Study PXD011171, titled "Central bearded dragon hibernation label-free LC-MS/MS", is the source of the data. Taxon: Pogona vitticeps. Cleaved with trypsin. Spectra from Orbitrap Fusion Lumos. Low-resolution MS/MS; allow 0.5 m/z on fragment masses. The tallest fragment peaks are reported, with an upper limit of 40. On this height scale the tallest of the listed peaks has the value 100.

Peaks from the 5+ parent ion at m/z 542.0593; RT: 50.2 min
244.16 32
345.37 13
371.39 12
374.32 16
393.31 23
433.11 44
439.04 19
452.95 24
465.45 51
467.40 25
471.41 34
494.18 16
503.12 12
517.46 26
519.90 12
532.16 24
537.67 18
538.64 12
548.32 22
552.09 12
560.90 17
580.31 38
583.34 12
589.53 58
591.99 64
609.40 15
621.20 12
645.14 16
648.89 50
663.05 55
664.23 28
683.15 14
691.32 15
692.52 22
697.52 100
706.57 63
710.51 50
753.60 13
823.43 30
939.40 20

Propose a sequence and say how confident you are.
HGGMRDLHESGFSLSGSQIDDHVPK, 99%

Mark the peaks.
244.16 y2
452.95 b8++
471.41 b13+++
517.46 b9++
519.90 y9++
548.32 y10++
560.90 b10++
589.53 b11++
591.99 y11++
663.05 b12++
697.52 b13-H2O++
706.57 b13++
710.51 y6
823.43 y7

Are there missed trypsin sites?
Yes: after R5 (1 in all).